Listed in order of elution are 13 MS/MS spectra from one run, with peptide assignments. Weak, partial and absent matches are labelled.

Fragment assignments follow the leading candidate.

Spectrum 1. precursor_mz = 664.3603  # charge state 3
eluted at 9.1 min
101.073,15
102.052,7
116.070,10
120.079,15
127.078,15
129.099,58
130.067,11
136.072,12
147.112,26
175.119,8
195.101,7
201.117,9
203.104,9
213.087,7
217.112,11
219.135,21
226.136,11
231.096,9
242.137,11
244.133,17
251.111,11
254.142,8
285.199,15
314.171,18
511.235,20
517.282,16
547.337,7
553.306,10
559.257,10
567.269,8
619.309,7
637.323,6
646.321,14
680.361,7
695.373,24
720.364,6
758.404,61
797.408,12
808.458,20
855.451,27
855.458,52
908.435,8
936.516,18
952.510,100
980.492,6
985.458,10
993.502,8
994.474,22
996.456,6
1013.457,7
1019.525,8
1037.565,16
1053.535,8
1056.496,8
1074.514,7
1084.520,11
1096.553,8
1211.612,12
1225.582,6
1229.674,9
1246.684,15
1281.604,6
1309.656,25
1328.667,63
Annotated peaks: 147.112 = y1 +K; 758.404 = y7; 855.458 = y8 +P; 952.510 = y9 +P; 695.373 = b7; 808.458 = b8 +L; 936.516 = b9 +Q; 1037.565 = b10 +T; 116.070 = y2-NH3++; 314.171 = AEL internal
Leading candidate: KPPTAAELQTPPPPQSTTK with an M+2 precursor [probable, 90%]
Modified residues: none
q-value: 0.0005

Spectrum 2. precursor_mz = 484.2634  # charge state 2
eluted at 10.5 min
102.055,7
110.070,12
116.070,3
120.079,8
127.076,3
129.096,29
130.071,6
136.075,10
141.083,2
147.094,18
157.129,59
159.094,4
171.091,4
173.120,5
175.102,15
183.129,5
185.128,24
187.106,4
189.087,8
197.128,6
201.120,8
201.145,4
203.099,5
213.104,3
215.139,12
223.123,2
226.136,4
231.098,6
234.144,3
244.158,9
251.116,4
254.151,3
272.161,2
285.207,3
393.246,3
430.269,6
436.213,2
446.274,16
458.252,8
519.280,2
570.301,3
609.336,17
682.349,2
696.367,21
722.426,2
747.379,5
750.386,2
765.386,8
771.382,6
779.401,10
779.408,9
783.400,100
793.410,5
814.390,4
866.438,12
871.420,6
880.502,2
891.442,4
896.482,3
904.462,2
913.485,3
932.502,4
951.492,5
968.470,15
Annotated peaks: 446.274 = y4; 609.336 = y5 +Y; 696.367 = y6 +S; 783.400 = y7 +S; 896.482 = y8 +L; 185.128 = b2 +AL; 272.161 = b3 +S; 793.410 = b8; 765.386 = y7-H2O; 254.151 = b3-H2O; 136.075 = Y immonium
Leading candidate: ALSSYGTIR [secure, 99%]
Modified residues: none
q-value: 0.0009

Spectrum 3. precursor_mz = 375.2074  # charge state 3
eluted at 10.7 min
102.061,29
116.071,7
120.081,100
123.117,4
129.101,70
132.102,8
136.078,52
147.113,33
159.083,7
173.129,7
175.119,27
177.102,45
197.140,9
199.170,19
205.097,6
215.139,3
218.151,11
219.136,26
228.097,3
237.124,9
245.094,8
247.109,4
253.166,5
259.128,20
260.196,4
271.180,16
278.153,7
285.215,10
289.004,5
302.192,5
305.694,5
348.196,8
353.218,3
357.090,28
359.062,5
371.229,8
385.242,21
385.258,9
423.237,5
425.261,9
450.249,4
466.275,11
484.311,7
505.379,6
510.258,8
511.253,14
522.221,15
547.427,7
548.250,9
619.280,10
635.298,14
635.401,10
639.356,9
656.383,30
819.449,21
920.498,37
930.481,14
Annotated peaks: 147.113 = y1 +K; 218.151 = y2 +A; 510.258 = y4 +YE; 371.229 = b3 +KLE; 484.311 = b4 +L; 129.101 = y1-H2O; 353.218 = b3-H2O; 136.078 = Y immonium
Leading candidate: KLELEYEAK with an M+1 precursor [favoured, 75%]

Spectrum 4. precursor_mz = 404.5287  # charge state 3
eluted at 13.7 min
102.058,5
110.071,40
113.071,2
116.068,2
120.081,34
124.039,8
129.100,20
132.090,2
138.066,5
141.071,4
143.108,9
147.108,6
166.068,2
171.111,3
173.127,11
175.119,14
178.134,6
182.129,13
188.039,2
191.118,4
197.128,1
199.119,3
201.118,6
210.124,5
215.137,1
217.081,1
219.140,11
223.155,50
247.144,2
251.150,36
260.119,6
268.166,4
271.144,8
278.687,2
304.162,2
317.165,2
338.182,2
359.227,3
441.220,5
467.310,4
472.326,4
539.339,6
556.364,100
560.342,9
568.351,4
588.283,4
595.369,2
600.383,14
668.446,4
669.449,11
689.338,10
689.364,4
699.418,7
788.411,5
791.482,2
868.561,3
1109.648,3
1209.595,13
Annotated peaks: 175.119 = y1 +R; 304.162 = y2 +E; 441.220 = y3 +H; 588.283 = y4 +F; 689.338 = y5 +T; 788.411 = y6 +V; 110.071 = H immonium; 120.081 = F immonium
Leading candidate: GM[Oxidation]AFVTFHER with an M+1 precursor [probable, 85%]
Modified residues: oxidation on M2
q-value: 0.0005

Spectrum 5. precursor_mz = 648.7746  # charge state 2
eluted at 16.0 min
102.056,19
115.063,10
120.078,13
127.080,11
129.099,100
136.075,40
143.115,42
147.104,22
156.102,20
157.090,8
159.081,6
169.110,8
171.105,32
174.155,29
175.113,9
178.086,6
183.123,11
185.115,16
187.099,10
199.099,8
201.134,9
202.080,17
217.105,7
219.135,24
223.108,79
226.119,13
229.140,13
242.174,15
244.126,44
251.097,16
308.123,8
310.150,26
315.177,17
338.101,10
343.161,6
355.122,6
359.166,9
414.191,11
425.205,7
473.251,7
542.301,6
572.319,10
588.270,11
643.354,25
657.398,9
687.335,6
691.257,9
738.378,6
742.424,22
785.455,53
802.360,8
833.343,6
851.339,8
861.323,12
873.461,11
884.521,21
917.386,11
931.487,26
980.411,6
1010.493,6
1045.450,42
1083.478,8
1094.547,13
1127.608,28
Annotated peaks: 425.205 = y3 +DYK; 588.270 = y4 +Y; 687.335 = y5 +V; 802.360 = y6 +D; 917.386 = y7 +D; 1045.450 = y9 +GA; 308.123 = b3 +SYG; 223.108 = a2; 136.075 = Y immonium
Leading candidate: SYGADDVYDYK with an M+1 precursor [probable, 95%]
Modified residues: none
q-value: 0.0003

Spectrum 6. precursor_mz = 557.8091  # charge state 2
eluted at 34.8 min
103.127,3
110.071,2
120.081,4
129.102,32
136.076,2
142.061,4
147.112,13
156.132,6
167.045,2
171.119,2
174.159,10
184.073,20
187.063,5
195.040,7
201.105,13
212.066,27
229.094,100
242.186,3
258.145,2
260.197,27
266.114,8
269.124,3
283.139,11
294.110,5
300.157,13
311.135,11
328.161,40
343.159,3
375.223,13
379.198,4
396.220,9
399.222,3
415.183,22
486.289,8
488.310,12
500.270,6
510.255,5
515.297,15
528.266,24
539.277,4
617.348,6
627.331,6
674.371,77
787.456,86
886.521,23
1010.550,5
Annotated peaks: 147.112 = y1 +K; 260.197 = y2 +I; 375.223 = y3 +D; 488.310 = y4 +I; 617.348 = y5 +E; 674.371 = y6 +G; 787.456 = y7 +I; 886.521 = y8 +V; 229.094 = b2 +NN; 328.161 = b3 +V; 129.102 = y1-H2O; 242.186 = y2-H2O; 212.066 = b2-NH3; 311.135 = b3-NH3; 300.157 = IGE internal; 399.222 = VIGE internal; 415.183 = GEID internal
Leading candidate: NNVIGEIDIK [secure, 99%]
Modified residues: none
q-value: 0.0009

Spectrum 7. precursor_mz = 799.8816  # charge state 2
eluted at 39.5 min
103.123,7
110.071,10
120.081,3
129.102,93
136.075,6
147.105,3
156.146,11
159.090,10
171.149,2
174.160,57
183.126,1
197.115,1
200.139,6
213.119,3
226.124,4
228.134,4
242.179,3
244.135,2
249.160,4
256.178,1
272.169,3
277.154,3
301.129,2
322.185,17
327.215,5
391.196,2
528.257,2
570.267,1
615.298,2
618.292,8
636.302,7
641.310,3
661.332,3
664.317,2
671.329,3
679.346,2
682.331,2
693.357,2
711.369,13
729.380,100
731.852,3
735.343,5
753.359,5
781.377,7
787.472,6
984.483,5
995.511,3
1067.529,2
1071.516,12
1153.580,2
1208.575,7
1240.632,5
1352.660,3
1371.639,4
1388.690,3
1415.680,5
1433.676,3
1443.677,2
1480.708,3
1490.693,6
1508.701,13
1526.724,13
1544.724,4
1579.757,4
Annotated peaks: 322.185 = y2 +FR; 984.483 = y8; 1071.516 = y9 +S; 1208.575 = y10 +H; 1371.639 = y11 +Y; 228.134 = b2 +NL; 391.196 = b3 +Y; 528.257 = b4 +H; 615.298 = b5 +S; 200.139 = a2; 110.071 = H immonium; 120.081 = F immonium; 136.075 = Y immonium
Leading candidate: NLYHSEAFSIN[Deamidated]FR [outside chance, 35%]

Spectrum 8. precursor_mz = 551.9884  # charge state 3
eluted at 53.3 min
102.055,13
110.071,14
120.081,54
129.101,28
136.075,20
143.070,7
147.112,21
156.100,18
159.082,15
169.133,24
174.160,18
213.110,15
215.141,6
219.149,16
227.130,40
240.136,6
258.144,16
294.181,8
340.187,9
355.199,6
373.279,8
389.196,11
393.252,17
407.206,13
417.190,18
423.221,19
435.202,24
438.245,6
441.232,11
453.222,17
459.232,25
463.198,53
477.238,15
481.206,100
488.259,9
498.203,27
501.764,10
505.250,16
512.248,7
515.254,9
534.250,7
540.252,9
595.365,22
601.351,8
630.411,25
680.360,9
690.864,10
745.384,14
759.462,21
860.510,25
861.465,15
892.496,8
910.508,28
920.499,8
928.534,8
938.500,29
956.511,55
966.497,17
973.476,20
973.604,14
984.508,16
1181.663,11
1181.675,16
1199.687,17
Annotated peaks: 147.112 = y1 +K; 373.279 = y3 +LI; 630.411 = y6 +GTV; 759.462 = y7 +E; 860.510 = y8 +T; 973.604 = y9 +L; 1199.687 = y11 +PE; 258.144 = b3 +TGV; 355.199 = b4 +P; 680.360 = b7 +VPE; 129.101 = y1-H2O; 1181.675 = y11-H2O; 240.136 = b3-H2O; 102.055 = E immonium
Leading candidate: TGVPVPELTEGTVLIK with an M+1 precursor [secure, 99%]
Modified residues: none
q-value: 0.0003

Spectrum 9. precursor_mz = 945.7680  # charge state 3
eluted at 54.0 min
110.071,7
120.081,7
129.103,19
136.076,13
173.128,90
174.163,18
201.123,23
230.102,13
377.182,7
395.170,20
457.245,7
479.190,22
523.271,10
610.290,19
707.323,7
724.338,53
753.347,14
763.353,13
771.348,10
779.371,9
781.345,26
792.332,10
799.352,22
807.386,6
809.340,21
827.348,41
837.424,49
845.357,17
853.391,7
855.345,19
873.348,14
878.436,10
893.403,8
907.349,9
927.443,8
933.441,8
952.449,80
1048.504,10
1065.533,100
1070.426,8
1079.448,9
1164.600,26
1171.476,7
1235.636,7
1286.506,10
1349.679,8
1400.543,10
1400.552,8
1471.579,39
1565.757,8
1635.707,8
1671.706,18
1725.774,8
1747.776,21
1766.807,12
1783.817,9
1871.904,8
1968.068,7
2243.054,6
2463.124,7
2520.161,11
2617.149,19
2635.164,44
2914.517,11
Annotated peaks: 523.271 = y4; 610.290 = y5 +S; 724.338 = y6 +N; 837.424 = y7 +I; 952.449 = y8 +D; 1065.533 = y9 +L; 1164.600 = y10 +V; 1235.636 = y11 +A; 1349.679 = y12 +N; 1565.757 = y14 +TD; 933.441 = y16++ +HY; 2243.054 = y19 +TFE; 2463.124 = y21 +GY; 2520.161 = y22 +G; 2635.164 = y23 +D; 201.123 = b2 +SL; 1671.706 = b15; 707.323 = y6-NH3; 1048.504 = y9-NH3; 2617.149 = y23-H2O; 827.348 = b15-H2O++; 173.128 = a2; 110.071 = H immonium; 120.081 = F immonium; 136.076 = Y immonium
Leading candidate: SLDGGYTFEHYTDNAVLDINSSNFR [secure, 99%]
Modified residues: none
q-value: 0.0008

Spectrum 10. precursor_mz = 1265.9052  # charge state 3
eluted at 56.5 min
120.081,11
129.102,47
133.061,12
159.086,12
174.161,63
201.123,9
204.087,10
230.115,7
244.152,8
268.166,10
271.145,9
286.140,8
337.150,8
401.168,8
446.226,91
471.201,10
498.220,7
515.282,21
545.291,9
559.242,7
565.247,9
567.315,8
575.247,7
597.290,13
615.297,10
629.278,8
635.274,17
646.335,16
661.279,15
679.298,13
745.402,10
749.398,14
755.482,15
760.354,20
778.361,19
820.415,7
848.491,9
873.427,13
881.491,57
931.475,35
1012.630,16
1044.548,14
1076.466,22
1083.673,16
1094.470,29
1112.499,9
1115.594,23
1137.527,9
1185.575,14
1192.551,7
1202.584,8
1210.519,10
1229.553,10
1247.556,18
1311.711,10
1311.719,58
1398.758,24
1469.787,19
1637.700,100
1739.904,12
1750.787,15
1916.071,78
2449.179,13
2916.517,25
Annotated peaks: 446.226 = y4; 545.291 = y5 +V; 646.335 = y6 +T; 745.402 = y7 +V; 931.475 = y9 +GE; 1044.548 = y10 +L; 1115.594 = y11 +A; 1311.719 = y13 +PV; 1398.758 = y14 +S; 1469.787 = y15 +A; 129.102 = y1-H2O; 471.201 = b5-H2O; 629.278 = b7-H2O; 230.115 = TGA internal; 268.166 = PVA internal; 286.140 = GEV internal; 567.315 = PVALGE internal; 120.081 = F immonium
Leading candidate: GSGTWSACFGNSISYCDSDGVTGAASPVALGEVTVPSDK with an M+3 precursor [uncertain, 50%]; alternatively GSGTWSACFGN[Deamidated]SISYCDSDGVTGAASPVALGEVTVPSDK with an M+2 precursor [uncertain, 40%]
The extra dalton could be deamidation or an isotope peak.

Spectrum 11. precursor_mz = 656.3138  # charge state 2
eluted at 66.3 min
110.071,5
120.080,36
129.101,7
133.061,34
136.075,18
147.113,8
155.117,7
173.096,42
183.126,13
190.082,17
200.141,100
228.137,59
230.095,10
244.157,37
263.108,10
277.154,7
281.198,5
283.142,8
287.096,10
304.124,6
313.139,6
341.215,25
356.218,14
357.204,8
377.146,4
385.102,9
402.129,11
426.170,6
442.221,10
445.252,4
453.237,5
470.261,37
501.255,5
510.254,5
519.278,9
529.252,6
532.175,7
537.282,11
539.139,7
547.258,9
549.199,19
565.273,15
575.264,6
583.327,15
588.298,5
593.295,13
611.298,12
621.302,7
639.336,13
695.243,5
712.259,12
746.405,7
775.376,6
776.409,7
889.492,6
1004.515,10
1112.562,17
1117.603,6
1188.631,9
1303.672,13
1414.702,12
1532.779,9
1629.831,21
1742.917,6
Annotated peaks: 133.061 = y1 +N; 190.082 = y2 +G; 304.124 = y3 +N; 228.137 = b2 +NI; 341.215 = b3 +I; 470.261 = b4 +E; 746.405 = b6 +LY; 287.096 = y3-NH3; 402.129 = y4-NH3; 549.199 = y5-NH3; 712.259 = y6-NH3; 453.237 = b4-NH3; 200.141 = a2; 277.154 = LY internal; 356.218 = IIE internal; 377.146 = FDN internal; 519.278 = IELY internal; 120.080 = F immonium; 136.075 = Y immonium
Leading candidate: NIIELYFDNGN [secure, 99%]
Modified residues: none
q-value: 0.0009

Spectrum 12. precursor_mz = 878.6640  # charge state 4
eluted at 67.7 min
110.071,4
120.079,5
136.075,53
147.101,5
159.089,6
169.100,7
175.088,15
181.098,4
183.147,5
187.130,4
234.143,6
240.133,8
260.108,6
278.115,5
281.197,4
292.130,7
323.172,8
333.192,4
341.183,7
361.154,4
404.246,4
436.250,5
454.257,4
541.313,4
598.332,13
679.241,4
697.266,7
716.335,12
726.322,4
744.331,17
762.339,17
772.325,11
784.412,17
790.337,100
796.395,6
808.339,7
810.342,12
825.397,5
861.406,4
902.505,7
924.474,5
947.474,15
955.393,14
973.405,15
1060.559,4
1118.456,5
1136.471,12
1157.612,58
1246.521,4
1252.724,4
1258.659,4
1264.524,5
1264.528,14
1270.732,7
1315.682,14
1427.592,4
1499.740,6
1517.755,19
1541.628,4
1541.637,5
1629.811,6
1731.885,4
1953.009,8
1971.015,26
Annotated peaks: 234.143 = y2 +SK; 541.313 = y5 +HAV; 598.332 = y6 +G; 784.412 = y7 +W; 947.474 = y8 +Y; 1060.559 = y9 +L; 1157.612 = y10 +P; 1258.659 = y11 +T; 1315.682 = y12 +G; 1517.755 = y13 +W[Oxidation]; 1731.885 = y15 +TI; 1971.015 = y18 +PAA; 810.342 = b6; 973.405 = b7 +Y; 1136.471 = b8 +Y; 1264.528 = b9 +Q; 1427.592 = b10 +Y; 1541.637 = b11 +N; 1499.740 = y13-H2O; 1953.009 = y18-H2O; 679.241 = b5-H2O; 955.393 = b7-H2O; 1118.456 = b8-H2O; 1246.521 = b9-H2O; 240.133 = PAA internal; 278.115 = YN internal; 292.130 = YQ internal; 341.183 = PAAT internal; 361.154 = W[Oxidation]GT internal; 110.071 = H immonium; 136.075 = Y immonium
Leading candidate: EEDWHLYYQYNPAATIW[Oxidation]GTPLYWGHAVSK [probable, 90%]
Modified residues: oxidation on W17
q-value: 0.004

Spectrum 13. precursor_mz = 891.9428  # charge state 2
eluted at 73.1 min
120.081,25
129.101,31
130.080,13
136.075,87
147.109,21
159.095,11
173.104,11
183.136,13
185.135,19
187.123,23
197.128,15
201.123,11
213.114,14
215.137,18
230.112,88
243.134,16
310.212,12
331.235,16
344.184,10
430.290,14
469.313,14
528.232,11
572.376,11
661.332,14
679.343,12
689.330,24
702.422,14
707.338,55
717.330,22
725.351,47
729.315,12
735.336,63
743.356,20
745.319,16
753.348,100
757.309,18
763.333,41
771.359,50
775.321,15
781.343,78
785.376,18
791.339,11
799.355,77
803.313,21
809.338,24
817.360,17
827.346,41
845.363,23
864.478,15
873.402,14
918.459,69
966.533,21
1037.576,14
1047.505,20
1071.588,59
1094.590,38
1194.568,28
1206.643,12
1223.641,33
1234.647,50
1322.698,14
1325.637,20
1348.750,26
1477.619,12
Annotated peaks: 918.459 = y8; 1047.505 = y9 +E; 1194.568 = y10 +F; 1325.637 = y11 +M; 215.137 = b2 +LT; 129.101 = y1-H2O; 197.128 = b2-H2O; 310.212 = b3-H2O; 120.081 = F immonium
Leading candidate: LTLEMFEPISDDIMK with an M+1 precursor [probable, 90%]
Modified residues: none
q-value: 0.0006

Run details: Enzymatic digestion was performed using trypsin.